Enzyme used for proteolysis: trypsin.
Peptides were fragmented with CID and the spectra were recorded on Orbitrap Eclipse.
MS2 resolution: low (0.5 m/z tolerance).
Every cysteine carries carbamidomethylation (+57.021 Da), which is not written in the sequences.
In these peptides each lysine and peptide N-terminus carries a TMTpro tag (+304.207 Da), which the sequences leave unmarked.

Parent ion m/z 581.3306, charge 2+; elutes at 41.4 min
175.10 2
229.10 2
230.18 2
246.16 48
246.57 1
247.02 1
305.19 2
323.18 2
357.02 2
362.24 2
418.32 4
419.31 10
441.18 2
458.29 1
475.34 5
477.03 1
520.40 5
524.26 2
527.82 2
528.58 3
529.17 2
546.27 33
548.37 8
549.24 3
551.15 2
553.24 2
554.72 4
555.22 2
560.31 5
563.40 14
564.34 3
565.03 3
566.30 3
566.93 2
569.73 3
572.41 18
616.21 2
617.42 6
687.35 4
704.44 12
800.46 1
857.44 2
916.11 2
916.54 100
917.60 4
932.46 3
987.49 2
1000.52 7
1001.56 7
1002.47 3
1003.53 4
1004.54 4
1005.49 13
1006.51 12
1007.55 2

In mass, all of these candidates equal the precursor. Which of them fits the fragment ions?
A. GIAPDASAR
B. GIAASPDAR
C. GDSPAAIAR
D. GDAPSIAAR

It's B: GIAASPDAR. For the b and y ions, the match counts are 10 for A, 13 for B, 8 for C and 8 for D.

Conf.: 0.99
Fragment annotation: y1 (175.10), y2 (246.16), b1 (362.24), y4-NH3 (441.18), b2 (475.34), b3 (546.27), prec-H2O++ (572.41), b4 (617.42), y7 (687.35), b5 (704.44), b7 (916.54), b7 13C (917.60)